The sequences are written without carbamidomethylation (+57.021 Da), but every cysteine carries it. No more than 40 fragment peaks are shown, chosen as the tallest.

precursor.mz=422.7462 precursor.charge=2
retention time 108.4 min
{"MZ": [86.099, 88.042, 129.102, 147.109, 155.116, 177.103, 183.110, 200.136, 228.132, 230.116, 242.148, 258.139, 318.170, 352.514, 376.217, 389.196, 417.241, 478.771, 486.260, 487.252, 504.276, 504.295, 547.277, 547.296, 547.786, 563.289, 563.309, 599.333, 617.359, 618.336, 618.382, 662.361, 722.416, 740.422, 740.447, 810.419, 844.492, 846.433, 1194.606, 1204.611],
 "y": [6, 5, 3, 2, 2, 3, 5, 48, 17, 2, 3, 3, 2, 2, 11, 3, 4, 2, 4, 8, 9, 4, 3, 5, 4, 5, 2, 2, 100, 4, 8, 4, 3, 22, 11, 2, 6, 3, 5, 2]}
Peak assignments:
y(3): 376.22
y(4): 504.28
y(5): 617.36
b(2): 228.13
y(1)-H2O: 129.10
y(4)-H2O: 486.26
y(4)-NH3: 487.25
a(2): 200.14
parent: 844.49
internal QT: 230.12
internal LQ: 242.15
Imm-L/I: 86.10
ID: NILQTQK
Match probability: 90%
Calculated monoisotopic mass: 843.4814 Da; Explained intensity: 64%; Cleavages seen: 3 of 6

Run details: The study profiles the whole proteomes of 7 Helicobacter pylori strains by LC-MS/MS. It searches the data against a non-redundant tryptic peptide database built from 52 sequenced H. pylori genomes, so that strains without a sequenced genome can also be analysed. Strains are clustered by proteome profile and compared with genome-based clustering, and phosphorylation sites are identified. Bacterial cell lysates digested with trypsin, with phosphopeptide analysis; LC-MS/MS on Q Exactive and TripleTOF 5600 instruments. Sample conditions: organism: Helicobacter pylori. Digestion enzyme: trypsin.